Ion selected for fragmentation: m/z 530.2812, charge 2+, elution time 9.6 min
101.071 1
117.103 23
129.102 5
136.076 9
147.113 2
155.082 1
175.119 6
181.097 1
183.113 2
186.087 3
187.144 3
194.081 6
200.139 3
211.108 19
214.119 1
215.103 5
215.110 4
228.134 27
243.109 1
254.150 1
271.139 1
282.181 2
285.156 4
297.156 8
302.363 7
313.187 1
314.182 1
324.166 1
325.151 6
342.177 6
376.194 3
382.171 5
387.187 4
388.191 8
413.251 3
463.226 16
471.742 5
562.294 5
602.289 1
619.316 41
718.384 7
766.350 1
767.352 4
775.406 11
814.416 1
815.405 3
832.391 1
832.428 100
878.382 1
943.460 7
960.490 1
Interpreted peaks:
101.07 → imm. Q
175.12 → y1
186.09 → int QG
200.14 → a2
211.11 → b2-NH3
214.12 → int GGV
228.13 → b2
243.11 → int QGG
271.14 → int GGVG
285.16 → b3
313.19 → int GVGV
314.18 → a4
324.17 → b4-H2O
325.15 → b4-NH3
342.18 → b4
376.19 → y3
463.23 → y4
471.74 → y10-H2O^2+
562.29 → y5
602.29 → y6-NH3
619.32 → y6
718.38 → y7
775.41 → y8
814.42 → y9-H2O
815.41 → y9-NH3
832.43 → y9
943.46 → y10-NH3
960.49 → y10
Potential peptides: {"VQGGVGVSSNR": 0.99}
Calculated mass: 1058.5469 Da
Share of listed intensity explained: 73%
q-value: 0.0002
Protein's organism: Legionella pneumophila
Measured neutral mass: 1058.548 Da
Residues whose order the peaks leave open: S9-N10

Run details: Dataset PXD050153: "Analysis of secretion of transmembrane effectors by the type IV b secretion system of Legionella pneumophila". The sample was taken from Legionella pneumophila. Digestion: trypsin. Instrument used: Q Exactive. Fragmentation used: HCD.